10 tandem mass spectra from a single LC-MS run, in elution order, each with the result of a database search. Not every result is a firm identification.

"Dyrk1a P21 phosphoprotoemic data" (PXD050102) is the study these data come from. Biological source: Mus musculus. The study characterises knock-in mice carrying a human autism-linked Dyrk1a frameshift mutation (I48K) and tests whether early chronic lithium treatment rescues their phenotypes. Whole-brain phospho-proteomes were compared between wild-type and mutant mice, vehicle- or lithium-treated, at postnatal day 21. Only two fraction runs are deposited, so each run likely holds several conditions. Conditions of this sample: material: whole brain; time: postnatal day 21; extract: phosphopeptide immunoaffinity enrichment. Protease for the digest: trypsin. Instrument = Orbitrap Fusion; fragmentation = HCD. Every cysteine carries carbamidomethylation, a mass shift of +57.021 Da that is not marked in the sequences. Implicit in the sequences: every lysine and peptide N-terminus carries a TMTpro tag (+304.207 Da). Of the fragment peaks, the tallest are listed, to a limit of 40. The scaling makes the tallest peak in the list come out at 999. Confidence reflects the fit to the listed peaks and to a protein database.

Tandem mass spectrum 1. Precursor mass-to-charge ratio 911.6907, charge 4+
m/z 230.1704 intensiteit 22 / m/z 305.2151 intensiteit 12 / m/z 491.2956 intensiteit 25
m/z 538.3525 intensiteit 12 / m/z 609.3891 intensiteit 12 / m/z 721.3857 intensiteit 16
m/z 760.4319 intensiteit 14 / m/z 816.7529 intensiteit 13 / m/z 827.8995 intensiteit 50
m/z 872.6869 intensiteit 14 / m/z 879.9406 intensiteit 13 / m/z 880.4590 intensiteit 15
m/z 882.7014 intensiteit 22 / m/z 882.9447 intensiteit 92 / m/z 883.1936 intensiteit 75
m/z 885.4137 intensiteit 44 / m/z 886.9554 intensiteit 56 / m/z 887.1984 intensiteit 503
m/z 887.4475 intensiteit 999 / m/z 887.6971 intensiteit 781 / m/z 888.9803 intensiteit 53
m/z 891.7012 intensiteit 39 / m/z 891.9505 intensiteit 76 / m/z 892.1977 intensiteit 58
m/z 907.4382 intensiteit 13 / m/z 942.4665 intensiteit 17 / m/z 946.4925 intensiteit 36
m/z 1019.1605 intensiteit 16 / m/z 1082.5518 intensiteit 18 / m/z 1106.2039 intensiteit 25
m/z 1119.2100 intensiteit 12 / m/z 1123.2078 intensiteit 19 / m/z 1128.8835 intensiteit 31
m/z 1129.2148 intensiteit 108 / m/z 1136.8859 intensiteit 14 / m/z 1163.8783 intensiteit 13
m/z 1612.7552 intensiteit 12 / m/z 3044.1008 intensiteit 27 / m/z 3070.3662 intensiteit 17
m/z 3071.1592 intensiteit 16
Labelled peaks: 538.35 = y2 +SK | 609.39 = y3 +A | 760.43 = y11++ | 888.98 = y13++ +QE | 946.49 = y14++ +D | 816.75 = y19+++ | 491.30 = b1 +W | 721.39 = b3 +TE | 827.90 = b13-H3PO4++ | 885.41 = b14-H3PO4++ | 887.20 = p-H3PO4++++ | 907.44 = p-NH3++++ | 305.22 = whole tag | 887.45 = p-H3PO4++++ iso1 | 887.70 = p-H3PO4++++ iso2
Best match: WTEGGGHS[Phospho]REGVDDQESLRPSNQQASK (very likely); WT[Phospho]EGGGHSREGVDDQESLRPSNQQASK (long shot)
Positional isomers that this scan does not fully resolve.
Bond coverage: 8 of 26
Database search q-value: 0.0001
Source protein: Secretogranin-1 (Chgb, P16014)
Observed mass: 3642.734 Da
Order taken from the database: T2-E3, G4-S8, R9-D13, Q15-E16, S17-Q24, S26-K27

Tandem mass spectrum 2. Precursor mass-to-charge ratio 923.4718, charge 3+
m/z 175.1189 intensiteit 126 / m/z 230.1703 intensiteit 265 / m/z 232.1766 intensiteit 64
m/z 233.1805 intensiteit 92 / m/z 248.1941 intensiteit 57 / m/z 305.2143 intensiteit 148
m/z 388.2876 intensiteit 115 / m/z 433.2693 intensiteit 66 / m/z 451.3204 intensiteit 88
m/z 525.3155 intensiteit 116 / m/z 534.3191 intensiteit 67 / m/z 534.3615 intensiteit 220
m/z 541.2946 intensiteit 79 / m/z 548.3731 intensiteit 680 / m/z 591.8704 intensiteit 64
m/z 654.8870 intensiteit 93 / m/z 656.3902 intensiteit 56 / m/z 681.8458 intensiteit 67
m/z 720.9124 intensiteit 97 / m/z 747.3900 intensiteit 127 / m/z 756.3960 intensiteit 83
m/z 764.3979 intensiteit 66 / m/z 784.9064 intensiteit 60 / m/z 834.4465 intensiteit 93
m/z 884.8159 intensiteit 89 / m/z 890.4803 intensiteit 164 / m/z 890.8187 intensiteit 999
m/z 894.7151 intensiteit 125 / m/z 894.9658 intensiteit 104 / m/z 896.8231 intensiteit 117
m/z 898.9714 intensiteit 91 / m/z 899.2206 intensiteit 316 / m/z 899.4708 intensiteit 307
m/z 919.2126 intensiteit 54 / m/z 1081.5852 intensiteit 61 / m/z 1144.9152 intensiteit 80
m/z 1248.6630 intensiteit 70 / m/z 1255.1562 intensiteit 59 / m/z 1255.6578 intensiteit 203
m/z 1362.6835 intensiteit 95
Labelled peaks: 175.12 = y1 +R | 1081.59 = y6 | 541.29 = y6++ | 654.89 = b6++ | 1362.68 = y9-H3PO4 | 681.85 = y9-H3PO4++ | 1248.66 = b14-H3PO4++ | 890.82 = p-H3PO4+++ | 305.21 = whole tag
Best match: EAEEKLPS[Phospho]DTEKEDR (very likely)
Bond coverage: 3 of 14
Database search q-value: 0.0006
Source protein: Reticulon-4 (Rtn4, Q99P72)
Observed mass: 2767.394 Da
Order taken from the database: E1-L6, P7-D9, T10-D14

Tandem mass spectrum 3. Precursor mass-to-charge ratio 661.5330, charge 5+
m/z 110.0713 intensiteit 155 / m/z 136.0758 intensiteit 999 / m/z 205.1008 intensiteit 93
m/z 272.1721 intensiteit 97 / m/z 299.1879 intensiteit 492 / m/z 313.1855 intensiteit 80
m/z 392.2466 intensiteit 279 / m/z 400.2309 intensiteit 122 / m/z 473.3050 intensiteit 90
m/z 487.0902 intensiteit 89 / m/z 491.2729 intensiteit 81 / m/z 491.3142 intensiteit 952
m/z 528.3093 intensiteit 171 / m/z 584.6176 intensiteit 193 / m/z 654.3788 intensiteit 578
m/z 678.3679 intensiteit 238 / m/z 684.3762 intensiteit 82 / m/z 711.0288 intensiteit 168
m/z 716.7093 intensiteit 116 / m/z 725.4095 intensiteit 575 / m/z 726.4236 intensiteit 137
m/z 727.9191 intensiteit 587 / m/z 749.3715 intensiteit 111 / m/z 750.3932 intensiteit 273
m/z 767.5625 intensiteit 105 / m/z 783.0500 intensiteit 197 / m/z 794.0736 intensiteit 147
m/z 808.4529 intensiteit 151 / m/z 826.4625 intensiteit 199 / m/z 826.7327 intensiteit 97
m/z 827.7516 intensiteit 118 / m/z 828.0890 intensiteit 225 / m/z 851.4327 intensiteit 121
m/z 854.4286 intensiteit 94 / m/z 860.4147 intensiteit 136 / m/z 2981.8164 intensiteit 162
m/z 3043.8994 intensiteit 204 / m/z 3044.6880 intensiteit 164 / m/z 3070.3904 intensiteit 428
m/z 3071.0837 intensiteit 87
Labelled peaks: 272.17 = y2 +PR | 400.23 = y3 +Q | 854.43 = y7 | 727.92 = y10++ +PAK | 711.03 = y15+++ | 749.37 = y16+++ +D | 783.05 = y17+++ +T | 826.73 = y18+++ +M | 392.25 = b1 +S | 491.31 = b2 +V | 654.38 = b3 +Y | 725.41 = b4 +A | 826.46 = b5 +T | 860.41 = b17+++ | 473.31 = b2-H2O | 808.45 = b5-H2O | 110.07 = imm. H | 136.08 = imm. Y
Best match: SVYATMTDHESRS[Phospho]PAKEPVEQPR (very likely); SVYATMTDHES[Phospho]RSPAKEPVEQPR (long shot)
Positional isomers that this scan does not fully resolve.
Bond coverage: 13 of 22
Source protein: Msx2-interacting protein (Spen, Q62504)
Observed mass: 3302.629 Da
Order taken from the database: H9-S13, P14-K16, P18-E20, P22-R23

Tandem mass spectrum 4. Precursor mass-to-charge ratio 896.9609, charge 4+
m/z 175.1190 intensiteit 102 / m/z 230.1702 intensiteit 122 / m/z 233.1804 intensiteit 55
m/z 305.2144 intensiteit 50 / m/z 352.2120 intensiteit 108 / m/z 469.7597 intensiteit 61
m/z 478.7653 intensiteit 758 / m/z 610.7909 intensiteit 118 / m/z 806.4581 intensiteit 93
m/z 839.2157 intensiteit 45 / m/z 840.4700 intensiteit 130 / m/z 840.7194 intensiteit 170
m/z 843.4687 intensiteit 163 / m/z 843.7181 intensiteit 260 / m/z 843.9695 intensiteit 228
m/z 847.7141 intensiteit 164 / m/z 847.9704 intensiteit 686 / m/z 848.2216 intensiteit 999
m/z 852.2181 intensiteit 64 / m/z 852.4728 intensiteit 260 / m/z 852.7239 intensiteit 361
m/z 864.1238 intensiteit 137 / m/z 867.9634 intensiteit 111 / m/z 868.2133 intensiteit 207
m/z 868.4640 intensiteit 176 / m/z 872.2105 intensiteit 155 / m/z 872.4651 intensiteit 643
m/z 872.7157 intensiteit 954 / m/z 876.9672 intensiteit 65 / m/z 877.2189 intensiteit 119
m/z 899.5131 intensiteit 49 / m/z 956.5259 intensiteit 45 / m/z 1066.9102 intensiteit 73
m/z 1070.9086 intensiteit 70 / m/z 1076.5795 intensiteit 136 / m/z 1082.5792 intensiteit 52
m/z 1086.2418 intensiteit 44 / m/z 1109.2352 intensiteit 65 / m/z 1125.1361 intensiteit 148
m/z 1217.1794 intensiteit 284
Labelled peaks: 175.12 = y1 +R | 899.51 = y9++ | 352.21 = b5++ | 1125.14 = y14-H2O++ | 1217.18 = y16-H3PO4++ | 956.53 = b8-H3PO4 | 478.77 = b8-H3PO4++ | 610.79 = b10-H3PO4++ | 872.47 = p-H3PO4++++ | 305.21 = whole tag | 872.72 = p-H3PO4++++ iso1
Best match: AGGGRPSS[Phospho]PS[Phospho]PSVVSEKEKEELER (long shot); AGGGRPSS[Phospho]PSPSVVS[Phospho]EKEKEELER (long shot); AGGGRPSS[Phospho]PSPS[Phospho]VVSEKEKEELER (long shot)
Positional isomers that this scan does not fully resolve.
Observed mass: 3583.814 Da

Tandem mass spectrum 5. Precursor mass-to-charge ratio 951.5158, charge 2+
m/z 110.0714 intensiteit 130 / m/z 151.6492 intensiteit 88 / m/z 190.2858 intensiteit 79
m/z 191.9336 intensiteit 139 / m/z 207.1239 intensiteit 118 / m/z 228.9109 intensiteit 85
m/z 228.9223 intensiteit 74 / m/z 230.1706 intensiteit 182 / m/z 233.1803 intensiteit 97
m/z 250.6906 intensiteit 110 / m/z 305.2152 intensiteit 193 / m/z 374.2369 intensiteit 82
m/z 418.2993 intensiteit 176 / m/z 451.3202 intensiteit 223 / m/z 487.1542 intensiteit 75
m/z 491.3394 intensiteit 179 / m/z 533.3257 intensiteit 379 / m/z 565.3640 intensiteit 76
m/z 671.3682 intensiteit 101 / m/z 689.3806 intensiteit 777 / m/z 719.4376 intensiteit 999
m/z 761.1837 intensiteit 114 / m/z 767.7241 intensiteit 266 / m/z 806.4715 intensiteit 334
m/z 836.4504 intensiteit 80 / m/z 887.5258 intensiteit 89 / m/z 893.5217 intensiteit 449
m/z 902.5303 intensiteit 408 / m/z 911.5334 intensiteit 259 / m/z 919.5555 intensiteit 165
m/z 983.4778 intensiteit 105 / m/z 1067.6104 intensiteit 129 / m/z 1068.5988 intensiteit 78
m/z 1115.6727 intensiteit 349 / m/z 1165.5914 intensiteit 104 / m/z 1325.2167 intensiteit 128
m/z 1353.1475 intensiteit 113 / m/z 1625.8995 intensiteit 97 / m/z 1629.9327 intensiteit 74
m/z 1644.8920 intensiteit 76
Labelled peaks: 451.32 = y1 +K | 565.36 = y2 +N | 719.44 = y4 +PG | 806.47 = y5 +S | 919.56 = y6 +L | 1115.67 = y8 +PV | 418.30 = b1 +L | 533.33 = b2 +D | 983.48 = b6 | 689.38 = b4-H3PO4 | 1165.59 = b8-H2O | 902.53 = p-H3PO4++ | 305.22 = whole tag
Best match: LDSS[Phospho]PVLSPGNK (very likely); LDS[Phospho]SPVLSPGNK (long shot)
Positional isomers that this scan does not fully resolve.
Bond coverage: 8 of 11
Source protein: Misshapen-like kinase 1 (Mink1, Q9JM52)
Observed mass: 1901.017 Da
Order taken from the database: S3-S4, P5-V6, P9-G10

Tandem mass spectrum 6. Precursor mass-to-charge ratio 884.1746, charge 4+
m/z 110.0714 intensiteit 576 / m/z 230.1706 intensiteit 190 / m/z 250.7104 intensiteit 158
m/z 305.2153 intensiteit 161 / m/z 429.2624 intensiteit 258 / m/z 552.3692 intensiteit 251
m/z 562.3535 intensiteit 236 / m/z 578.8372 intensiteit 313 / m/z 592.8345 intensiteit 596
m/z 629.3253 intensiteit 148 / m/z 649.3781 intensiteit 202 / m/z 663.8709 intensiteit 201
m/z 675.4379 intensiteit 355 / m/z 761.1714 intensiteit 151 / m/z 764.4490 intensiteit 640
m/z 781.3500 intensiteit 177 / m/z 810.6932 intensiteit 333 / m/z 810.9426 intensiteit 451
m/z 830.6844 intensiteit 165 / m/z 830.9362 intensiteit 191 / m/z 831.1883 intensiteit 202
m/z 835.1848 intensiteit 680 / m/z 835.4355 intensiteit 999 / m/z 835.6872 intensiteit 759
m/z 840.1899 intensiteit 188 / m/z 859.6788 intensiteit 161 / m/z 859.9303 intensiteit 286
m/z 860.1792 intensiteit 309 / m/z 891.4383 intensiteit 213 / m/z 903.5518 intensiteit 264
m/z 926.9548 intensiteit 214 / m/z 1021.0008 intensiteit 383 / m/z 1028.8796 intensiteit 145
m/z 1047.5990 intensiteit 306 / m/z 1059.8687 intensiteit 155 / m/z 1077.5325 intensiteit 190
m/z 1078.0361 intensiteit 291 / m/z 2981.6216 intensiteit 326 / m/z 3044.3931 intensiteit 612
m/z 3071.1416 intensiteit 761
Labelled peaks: 781.35 = y7 | 663.87 = y9++ +LK | 562.35 = b3 +GSI | 675.44 = b4 +I | 903.55 = b6 +LD | 1047.60 = b8 +SG | 592.83 = b9++ +H | 649.38 = b10++ +L | 859.68 = p-H3PO4++++ | 110.07 = imm. H | 305.22 = whole tag | 859.93 = p-H3PO4++++ iso1 | 860.18 = p-H3PO4++++ iso2
Best match: GSIILDSGHLSTAS[Phospho]S[Phospho]SDDLKGEEGSFR (long shot); GSIILDSGHLSTASS[Phospho]S[Phospho]DDLKGEEGSFR (long shot); GSIILDSGHLSTAS[Phospho]SS[Phospho]DDLKGEEGSFR (long shot); GSIILDSGHLS[Phospho]TASSS[Phospho]DDLKGEEGSFR (long shot)
Positional isomers that this scan does not fully resolve.
Observed mass: 3532.669 Da

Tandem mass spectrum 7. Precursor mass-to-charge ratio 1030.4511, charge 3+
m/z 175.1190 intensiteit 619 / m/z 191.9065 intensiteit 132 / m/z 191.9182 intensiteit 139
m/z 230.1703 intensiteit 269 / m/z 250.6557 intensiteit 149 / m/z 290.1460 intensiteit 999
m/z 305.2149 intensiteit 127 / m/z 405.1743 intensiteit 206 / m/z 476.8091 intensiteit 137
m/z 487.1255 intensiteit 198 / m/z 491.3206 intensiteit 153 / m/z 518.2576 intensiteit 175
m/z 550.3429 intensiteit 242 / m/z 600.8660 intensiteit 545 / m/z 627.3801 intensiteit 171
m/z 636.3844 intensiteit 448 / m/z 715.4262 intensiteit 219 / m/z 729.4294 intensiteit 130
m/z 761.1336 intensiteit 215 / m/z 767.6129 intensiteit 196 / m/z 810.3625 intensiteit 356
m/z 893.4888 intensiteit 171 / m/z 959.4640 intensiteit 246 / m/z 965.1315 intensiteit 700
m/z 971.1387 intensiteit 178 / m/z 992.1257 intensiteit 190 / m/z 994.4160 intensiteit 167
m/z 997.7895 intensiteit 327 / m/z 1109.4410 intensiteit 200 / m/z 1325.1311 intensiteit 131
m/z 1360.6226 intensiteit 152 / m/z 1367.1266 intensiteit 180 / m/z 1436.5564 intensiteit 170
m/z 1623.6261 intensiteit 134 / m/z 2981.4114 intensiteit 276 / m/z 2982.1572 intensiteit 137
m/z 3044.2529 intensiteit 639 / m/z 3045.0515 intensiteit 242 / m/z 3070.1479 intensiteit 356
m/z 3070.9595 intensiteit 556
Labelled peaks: 175.12 = y1 +R | 290.15 = y2 +D | 405.17 = y3 +D | 518.26 = y4 +I | 810.36 = y6 +YE | 476.81 = b3++ +KNT | 550.34 = b4++ +F | 600.87 = b5++ +T | 636.38 = b6++ +A | 729.43 = b7++ +W | 994.42 = y8-H3PO4 | 1109.44 = y9-H3PO4 | 627.38 = b6-H2O++ | 997.79 = p-H3PO4+++ | 305.21 = whole tag
Best match: KNTFTAWS[Phospho]EEDS[Phospho]DYEIDDR (near certain)
Bond coverage: 10 of 18
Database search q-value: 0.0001
Source protein: La-related protein 1 (Larp1, Q6ZQ58)
Observed mass: 3088.331 Da
Order taken from the database: K1-T3, S8-D13, Y14-E15

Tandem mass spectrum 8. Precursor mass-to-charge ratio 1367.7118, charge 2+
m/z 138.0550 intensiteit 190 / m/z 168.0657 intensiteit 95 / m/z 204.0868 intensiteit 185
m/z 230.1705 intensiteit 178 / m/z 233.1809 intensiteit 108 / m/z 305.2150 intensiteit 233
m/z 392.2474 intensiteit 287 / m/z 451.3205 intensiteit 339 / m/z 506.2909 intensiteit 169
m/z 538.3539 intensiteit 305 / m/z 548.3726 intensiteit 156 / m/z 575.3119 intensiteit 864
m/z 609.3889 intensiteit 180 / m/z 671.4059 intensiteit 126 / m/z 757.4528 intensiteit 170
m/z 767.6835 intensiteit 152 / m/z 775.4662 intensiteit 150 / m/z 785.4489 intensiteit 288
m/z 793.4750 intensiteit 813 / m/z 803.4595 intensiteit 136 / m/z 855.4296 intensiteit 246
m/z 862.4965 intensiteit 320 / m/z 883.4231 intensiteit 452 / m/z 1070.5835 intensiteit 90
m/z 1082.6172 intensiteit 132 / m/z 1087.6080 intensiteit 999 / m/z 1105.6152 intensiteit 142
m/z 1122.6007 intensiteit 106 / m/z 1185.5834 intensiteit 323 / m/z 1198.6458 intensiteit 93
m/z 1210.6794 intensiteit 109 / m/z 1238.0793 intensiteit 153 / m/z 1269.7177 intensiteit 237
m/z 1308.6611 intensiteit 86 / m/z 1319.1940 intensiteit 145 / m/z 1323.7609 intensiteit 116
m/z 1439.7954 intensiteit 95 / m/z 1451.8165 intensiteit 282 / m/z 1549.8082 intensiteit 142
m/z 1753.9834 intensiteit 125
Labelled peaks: 451.32 = y1 +K | 538.35 = y2 +S | 609.39 = y3 +A | 793.48 = y5 +PS | 1185.58 = y8 +PQS[Phospho] | 392.25 = b1 +S | 506.29 = b2 +N | 883.42 = b5 +S[Phospho]PL | 1308.66 = b9 | 1549.81 = b11 +LQ | 775.47 = y5-H2O | 862.50 = y6-H3PO4 | 1087.61 = y8-H3PO4 | 1753.98 = y14-H3PO4 | 575.31 = b3-H3PO4 | 785.45 = b5-H3PO4 | 1082.62 = b8-H3PO4 | 1210.68 = b9-H3PO4 | 1323.76 = b10-H3PO4 | 1451.82 = b11-H3PO4 | 855.43 = a5 | 305.22 = whole tag
Best match: SNS[Phospho]PLPSIQLQPQS[Phospho]PSASK (very likely)
Bond coverage: 9 of 18
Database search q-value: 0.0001
Source protein: Protocadherin 1 (Pcdh1, F7BJK1)
Observed mass: 2733.409 Da
Order taken from the database: S3-L5, P6-Q9, L10-Q11, P12-S14, P15-S16

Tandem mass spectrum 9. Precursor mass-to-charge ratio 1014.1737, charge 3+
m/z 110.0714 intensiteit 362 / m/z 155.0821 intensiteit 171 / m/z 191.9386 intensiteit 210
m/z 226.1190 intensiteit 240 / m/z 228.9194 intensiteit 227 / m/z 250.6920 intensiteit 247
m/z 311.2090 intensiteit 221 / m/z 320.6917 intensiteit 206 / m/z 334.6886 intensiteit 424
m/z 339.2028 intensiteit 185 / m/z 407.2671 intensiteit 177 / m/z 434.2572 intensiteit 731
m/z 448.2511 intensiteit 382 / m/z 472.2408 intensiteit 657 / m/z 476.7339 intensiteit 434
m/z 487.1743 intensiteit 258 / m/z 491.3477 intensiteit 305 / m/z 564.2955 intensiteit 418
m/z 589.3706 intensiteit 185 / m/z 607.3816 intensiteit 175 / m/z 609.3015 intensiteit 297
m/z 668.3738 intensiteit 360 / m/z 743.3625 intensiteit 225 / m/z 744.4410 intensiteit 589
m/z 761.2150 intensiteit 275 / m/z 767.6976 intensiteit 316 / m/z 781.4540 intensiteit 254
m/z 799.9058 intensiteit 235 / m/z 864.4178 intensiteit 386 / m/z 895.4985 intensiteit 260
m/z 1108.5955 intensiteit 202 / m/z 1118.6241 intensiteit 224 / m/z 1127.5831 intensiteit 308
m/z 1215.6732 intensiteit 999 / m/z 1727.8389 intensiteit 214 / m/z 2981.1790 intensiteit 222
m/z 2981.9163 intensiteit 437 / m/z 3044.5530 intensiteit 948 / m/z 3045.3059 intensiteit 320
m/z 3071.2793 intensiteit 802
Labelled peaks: 472.24 = y5 | 609.30 = y6 +H | 1118.62 = y11 | 1215.67 = y12 +P | 434.26 = b1 +E | 668.37 = b3 +PH | 334.69 = b3++ | 781.45 = b4 +L | 895.50 = b5 +N | 448.25 = b5++ | 1127.58 = b7-H3PO4 | 564.30 = b7-H3PO4++ | 743.36 = b10-H3PO4++ | 799.91 = b11-H3PO4++ | 1727.84 = b12-H3PO4 | 864.42 = b12-H3PO4++ | 155.08 = int. PG | 226.12 = int. PGA | 339.20 = int. PGAI | 407.27 = int. PPVL | 607.38 = int. PPVLSI | 110.07 = imm. H
Best match: EPHLNYS[Phospho]PTCLEPPVLSIHPGAID (very likely)
Bond coverage: 8 of 23
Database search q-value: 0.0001
Source protein: Immunoglobulin superfamily member 3 (Igsf3, Q6ZQA6)
Observed mass: 3039.499 Da
Order taken from the database: P2-H3, Y6-E12, P14-I18, P20-D24

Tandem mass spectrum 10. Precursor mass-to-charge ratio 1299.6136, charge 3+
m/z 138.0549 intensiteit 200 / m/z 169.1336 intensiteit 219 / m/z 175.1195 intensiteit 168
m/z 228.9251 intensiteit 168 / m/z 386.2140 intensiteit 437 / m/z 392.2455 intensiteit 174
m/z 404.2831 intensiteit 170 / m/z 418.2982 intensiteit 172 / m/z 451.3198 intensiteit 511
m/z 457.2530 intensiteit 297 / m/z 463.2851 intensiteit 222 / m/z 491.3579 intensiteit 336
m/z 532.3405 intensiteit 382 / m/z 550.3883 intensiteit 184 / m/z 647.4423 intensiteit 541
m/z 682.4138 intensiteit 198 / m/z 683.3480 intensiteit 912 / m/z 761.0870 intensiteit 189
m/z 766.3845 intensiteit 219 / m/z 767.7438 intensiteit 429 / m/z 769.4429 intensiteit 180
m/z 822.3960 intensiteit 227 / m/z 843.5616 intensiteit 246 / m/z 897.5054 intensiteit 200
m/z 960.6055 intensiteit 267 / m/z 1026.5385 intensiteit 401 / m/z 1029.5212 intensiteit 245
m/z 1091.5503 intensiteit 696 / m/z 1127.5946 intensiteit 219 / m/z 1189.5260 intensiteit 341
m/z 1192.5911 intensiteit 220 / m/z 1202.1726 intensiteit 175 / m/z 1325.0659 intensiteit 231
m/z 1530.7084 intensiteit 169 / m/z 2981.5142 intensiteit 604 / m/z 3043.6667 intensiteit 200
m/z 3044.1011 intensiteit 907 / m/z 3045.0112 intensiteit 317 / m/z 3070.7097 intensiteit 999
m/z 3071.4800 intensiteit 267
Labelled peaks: 175.12 = y1 +R | 386.21 = y3 +PN | 457.25 = y4 +A | 683.35 = y6 +PE | 1189.53 = y10 | 418.30 = b1 +L | 682.41 = b3 +TY | 769.44 = b4 +S | 897.51 = b5 +Q | 1026.54 = b6 +E | 1127.59 = b7 +T | 1530.71 = b10 +CEN | 766.38 = y7-H3PO4 | 1091.55 = y10-H3PO4 | 1192.59 = y11-H3PO4 | 491.36 = a2
Best match: LTYSQETCENLQEM[Oxidation]LGELFTPVET[Phospho]PEAPNR (very likely)
Bond coverage: 12 of 29
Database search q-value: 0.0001
Source protein: Syntaxin-binding protein 5 (Stxbp5, Q8K400)
Observed mass: 3895.819 Da
Order taken from the database: T2-Y3, C8-N10, L11-T20, P21-T24, P25-E26, P28-N29